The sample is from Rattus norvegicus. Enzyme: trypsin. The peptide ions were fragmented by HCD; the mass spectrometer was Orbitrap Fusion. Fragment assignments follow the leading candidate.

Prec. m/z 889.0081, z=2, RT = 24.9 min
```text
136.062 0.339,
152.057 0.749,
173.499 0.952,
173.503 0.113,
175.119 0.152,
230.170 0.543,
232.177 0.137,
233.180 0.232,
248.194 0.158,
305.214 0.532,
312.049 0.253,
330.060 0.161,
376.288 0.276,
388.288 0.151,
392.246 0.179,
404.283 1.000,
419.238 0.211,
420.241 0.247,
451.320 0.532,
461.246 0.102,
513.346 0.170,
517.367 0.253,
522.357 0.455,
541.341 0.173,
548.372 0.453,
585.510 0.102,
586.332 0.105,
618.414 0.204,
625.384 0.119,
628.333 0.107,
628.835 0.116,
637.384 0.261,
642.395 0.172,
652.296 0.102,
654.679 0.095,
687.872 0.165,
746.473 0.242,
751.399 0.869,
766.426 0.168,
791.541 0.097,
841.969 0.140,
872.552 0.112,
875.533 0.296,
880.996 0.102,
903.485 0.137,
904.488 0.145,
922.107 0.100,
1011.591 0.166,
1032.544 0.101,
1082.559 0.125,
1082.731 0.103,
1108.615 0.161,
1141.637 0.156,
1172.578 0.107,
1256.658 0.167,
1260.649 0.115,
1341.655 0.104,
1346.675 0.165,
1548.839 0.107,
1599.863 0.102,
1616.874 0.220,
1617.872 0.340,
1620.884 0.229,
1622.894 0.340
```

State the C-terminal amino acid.
Lysine (K)

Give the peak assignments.
y1 +K[TMTpro] 451.320 | y2 +A 522.357 | y3 +D 637.384 | y4 +E 766.426 | y5 +H 903.485 | y8 +TQQ 1260.649 | b1 +[TMTpro]-V 404.283 | b2 +L 517.367 | b3 +T 618.414 | b4 +Q 746.473 | b6 +QH 1011.591 | b8++ +ED 628.333 | a1 376.288 | tag ion 305.214 | b8++ M+1 628.835 | y5 M+1 904.488

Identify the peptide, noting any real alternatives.
[TMTpro]-VLTQQHEDAK[TMTpro] (99%)

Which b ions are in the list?
b1, b2, b3, b4, b6 and b8.

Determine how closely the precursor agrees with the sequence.
Against the calculated m/z of 889.0086, the error is -0.6 ppm.